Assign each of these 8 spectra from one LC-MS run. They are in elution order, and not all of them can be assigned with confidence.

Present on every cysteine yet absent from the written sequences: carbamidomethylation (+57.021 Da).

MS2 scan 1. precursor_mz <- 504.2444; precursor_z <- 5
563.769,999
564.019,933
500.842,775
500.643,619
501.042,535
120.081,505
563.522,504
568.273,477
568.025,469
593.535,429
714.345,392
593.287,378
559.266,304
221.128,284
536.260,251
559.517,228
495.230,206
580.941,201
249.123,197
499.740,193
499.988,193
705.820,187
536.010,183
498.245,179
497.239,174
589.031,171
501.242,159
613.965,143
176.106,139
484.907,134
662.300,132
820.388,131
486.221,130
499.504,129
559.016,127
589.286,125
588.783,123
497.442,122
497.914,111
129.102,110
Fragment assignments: y9(2+) at 568.273 | y12(3+) +HQT at 501.242 | y18(3+) at 714.345 | b2 +FT at 249.123 | y1-H2O at 129.102 | y9-H2O(2+) at 559.266 | b9-H2O(2+) at 499.740 | a2 at 221.128 | precursor-H2O(5+) at 500.643 | precursor-NH3(5+) at 500.842 | Imm-F at 120.081 | precursor-NH3(5+)+i at 501.042
Potential peptides:
* FTQSSQLHSHQTCHTGEKLYK (prob. 60%)
Observed mass: 2516.186 Da

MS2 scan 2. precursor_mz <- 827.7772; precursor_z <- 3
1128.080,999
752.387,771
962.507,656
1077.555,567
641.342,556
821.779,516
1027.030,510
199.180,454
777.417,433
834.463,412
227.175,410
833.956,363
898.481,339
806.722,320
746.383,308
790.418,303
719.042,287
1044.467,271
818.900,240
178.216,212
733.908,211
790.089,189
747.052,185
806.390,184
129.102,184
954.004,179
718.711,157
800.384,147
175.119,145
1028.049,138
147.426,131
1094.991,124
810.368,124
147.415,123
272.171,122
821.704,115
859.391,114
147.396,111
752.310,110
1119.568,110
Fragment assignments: y1 +R at 175.119 | y6 at 777.417 | y10(2+) at 641.342 | y12(2+) +GK at 733.908 | y14(2+) +IS at 833.956 | y15(2+) +E at 898.481 | y16(2+) +Q at 962.507 | y17(2+) +E at 1027.030 | y18(2+) +T at 1077.555 | y19(2+) +T at 1128.080 | y19(3+) at 752.387 | b2 +LL at 227.175 | y16-NH3(2+) at 954.004 | y19-NH3(2+) at 1119.568 | a2 at 199.180 | precursor-H2O(3+) at 821.779 | y14(2+)+i at 834.463
Potential peptides:
* LLTTEQEISGKPHNRDINIFR (prob. 99%)
Intensity explained: 65% | Observed mass: 2480.310 Da | Residues the ladder does not order: I8-S9, G10-K11, P12-R15, D16-F20

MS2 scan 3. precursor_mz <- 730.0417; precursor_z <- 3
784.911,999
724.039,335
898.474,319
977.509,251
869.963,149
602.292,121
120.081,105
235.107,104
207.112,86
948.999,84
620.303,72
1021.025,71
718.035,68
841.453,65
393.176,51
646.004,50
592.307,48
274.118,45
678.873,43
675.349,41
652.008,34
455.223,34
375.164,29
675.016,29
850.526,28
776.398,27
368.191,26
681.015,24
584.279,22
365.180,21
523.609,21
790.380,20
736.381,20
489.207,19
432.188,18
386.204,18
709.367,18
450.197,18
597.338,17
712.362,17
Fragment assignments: y7 at 850.526 | y11(2+) at 597.338 | y12(2+) +Y at 678.873 | y13(2+) +D at 736.381 | y14(2+) +P at 784.911 | y15(2+) +L at 841.453 | y16(2+) +G at 869.963 | y17(2+) +G at 898.474 | y18(2+) +T at 948.999 | y19(2+) +G at 977.509 | y19(3+) at 652.008 | y20(2+) +S at 1021.025 | y20(3+) at 681.015 | b2 +FS at 235.107 | b4 +GT at 393.176 | b5 +G at 450.197 | b7 +GL at 620.303 | y14-NH3(2+) at 776.398 | b3-H2O at 274.118 | b4-H2O at 375.164 | b5-H2O at 432.188 | b6-H2O at 489.207 | b7-H2O at 602.292 | a4 at 365.180 | a7 at 592.307 | precursor-H2O(3+) at 724.039 | Imm-F at 120.081
Potential peptides:
* FSGTGGLPDYSAANPIKVTHR (prob. 99%)
Intensity explained: 87% | Observed mass: 2187.103 Da | Residues the ladder does not order: S11-N14, P15-R21

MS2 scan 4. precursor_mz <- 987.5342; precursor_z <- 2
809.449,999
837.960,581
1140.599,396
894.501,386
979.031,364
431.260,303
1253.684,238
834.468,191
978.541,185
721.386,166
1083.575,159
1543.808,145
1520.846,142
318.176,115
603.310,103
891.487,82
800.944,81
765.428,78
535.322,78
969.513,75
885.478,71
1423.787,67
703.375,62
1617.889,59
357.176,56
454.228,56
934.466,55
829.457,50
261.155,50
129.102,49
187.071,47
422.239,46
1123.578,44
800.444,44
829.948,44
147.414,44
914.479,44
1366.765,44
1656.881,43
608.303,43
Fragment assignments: y2 +NK at 261.155 | y3 +G at 318.176 | y4 +I at 431.260 | y6 +GD at 603.310 | y9 +GPK at 885.478 | y11 +PT at 1083.575 | y12 +G at 1140.599 | y13 +L at 1253.684 | y14 +L at 1366.765 | y15 +G at 1423.787 | y16 +P at 1520.846 | y17 +P at 1617.889 | y17(2+) at 809.449 | y18(2+) +G at 837.960 | y19(2+) +L at 894.501 | b2 +GE at 187.071 | b4 +LG at 357.176 | b5 +P at 454.228 | b7 +PG at 608.303 | b8 +L at 721.386 | b9 +L at 834.468 | b10 +G at 891.487 | b17 at 1543.808 | b18 +I at 1656.881 | b20(2+) +GN at 914.479 | y1-H2O at 129.102 | y12-NH3 at 1123.578 | y17-H2O(2+) at 800.444 | b8-H2O at 703.375 | internal PPGLLG at 535.322 | y17-H2O(2+)+i at 800.944
Potential peptides:
* GELGPPGLLGPTGPKGDIGNK (prob. 99%)
Intensity explained: 84% | Observed mass: 1973.054 Da | Residues the ladder does not order: G1-E2, P11-T12, G13-K15, G16-D17

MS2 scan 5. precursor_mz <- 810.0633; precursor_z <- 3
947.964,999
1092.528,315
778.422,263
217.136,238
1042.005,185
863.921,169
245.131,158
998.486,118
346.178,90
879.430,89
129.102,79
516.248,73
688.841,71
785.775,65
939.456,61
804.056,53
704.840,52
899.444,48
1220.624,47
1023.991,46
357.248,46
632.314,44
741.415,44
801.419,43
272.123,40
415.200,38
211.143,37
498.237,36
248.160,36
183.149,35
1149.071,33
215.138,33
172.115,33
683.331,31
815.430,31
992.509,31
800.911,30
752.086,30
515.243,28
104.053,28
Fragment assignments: y2 +TK at 248.160 | y14(2+) at 863.921 | y15(2+) +A at 899.444 | y16(2+) +P at 947.964 | y17(2+) +T at 998.486 | y18(2+) +S at 1042.005 | y19(2+) +T at 1092.528 | y20(2+) +L at 1149.071 | b2 +ML at 245.131 | b3 +T at 346.178 | y1-H2O at 129.102 | y16-NH3(2+) at 939.456 | b4-H2O at 415.200 | b5-H2O at 516.248 | a2 at 217.136 | precursor-H2O(3+) at 804.056 | internal LT at 215.138 | Imm-M at 104.053
Potential peptides:
* MLTSTPAPPRGYFWCNSTLTK (prob. 90%)
Intensity explained: 70% | Observed mass: 2427.168 Da | Residues the ladder does not order: P8-L19, T20-K21

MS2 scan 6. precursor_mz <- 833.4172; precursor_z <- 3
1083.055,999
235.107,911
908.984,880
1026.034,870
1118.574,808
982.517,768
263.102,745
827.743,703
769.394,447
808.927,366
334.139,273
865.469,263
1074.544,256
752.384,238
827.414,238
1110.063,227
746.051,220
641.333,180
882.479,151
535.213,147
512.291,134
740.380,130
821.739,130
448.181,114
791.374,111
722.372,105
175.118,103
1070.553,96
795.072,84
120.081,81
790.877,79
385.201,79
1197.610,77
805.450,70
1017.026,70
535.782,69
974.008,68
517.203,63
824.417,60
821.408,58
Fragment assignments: y1 +R at 175.118 | y4 +SLH at 512.291 | y5 +E at 641.333 | y6 +Q at 769.394 | y6(2+) at 385.201 | y7 +I at 882.479 | y9 +ST at 1070.553 | y9(2+) at 535.782 | y12(2+) +RYN at 752.384 | y13(2+) +L at 808.927 | y14(2+) +I at 865.469 | y15(2+) +S at 908.984 | y16(2+) +F at 982.517 | y17(2+) +S at 1026.034 | y18(2+) +N at 1083.055 | y18(3+) at 722.372 | y19(2+) +A at 1118.574 | y19(3+) at 746.051 | y20(3+) +F at 795.072 | b2 +DF at 263.102 | b3 +A at 334.139 | b4 +N at 448.181 | b5 +S at 535.213 | y16-NH3(2+) at 974.008 | y17-H2O(2+) at 1017.026 | y18-NH3(2+) at 1074.544 | y19-NH3(2+) at 1110.063 | b5-H2O at 517.203 | a2 at 235.107 | precursor-H2O(3+) at 827.414 | precursor-NH3(3+) at 827.743 | Imm-F at 120.081
Potential peptides:
* DFANSFSILRYNSTIQESLHR (prob. 99%)
Intensity explained: 94% | Observed mass: 2497.230 Da | Residues the ladder does not order: R10-N12, S13-T14, S18-H20

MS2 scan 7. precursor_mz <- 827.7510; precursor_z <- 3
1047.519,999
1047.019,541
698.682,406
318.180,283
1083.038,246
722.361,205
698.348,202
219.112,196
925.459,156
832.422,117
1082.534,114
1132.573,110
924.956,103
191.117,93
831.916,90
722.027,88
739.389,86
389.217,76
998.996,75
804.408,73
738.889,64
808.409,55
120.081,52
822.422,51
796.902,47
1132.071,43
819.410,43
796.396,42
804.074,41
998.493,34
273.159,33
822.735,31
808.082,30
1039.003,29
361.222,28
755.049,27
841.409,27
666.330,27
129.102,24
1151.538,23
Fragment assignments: y12(2+) at 738.889 | y13(2+) +D at 796.396 | y14(2+) +A at 831.916 | y15(2+) +W at 924.956 | y16(2+) +F at 998.493 | y17(2+) +P at 1047.019 | y18(2+) +A at 1082.534 | y18(3+) at 722.027 | y19(2+) +V at 1132.071 | y19(3+) at 755.049 | y20(3+) +F at 804.074 | b2 +AF at 219.112 | b3 +V at 318.180 | b4 +A at 389.217 | b7 +PFW at 819.410 | b15-H2O(2+) at 832.422 | b17-H2O(2+) at 925.459 | a2 at 191.117 | a4 at 361.222 | Imm-F at 120.081 | y18(3+)+i at 722.361 | y12(2+)+i at 739.389 | y13(2+)+i at 796.902 | y20(3+)+i at 804.408 | y16(2+)+i at 998.996 | y17(2+)+i at 1047.519 | y18(2+)+i at 1083.038 | y19(2+)+i at 1132.573
Potential peptides:
* AFVAPFWADVHNGIRGEIYYR (prob. 90%)
Intensity explained: 81% | Observed mass: 2480.231 Da | Residues the ladder does not order: V10-R21

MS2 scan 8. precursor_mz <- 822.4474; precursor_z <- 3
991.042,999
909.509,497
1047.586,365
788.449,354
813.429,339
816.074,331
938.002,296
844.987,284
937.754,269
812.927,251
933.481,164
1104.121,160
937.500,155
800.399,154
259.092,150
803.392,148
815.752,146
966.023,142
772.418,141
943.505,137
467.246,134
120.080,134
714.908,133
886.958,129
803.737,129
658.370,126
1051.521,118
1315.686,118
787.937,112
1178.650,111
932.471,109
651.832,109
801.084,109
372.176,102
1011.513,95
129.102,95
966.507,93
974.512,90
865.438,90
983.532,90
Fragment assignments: y12(2+) at 658.370 | y13(2+) +L at 714.908 | y14(2+) +F at 788.449 | y15(2+) +L at 844.987 | y16(2+) +E at 909.509 | y17(2+) +Y at 991.042 | y18(2+) +L at 1047.586 | y19(2+) +I at 1104.121 | b2 +EE at 259.092 | b3 +I at 372.176 | y1-H2O at 129.102 | b4-H2O at 467.246 | Imm-F at 120.080
Potential peptides:
* EEILYELFLQAGPLTKVTICK (prob. 90%)
Intensity explained: 46% | Observed mass: 2464.320 Da | Residues the ladder does not order: Q10-K21

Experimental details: Tandem mass spectra were obtained by HCD. Origin: chemical peptide synthesis.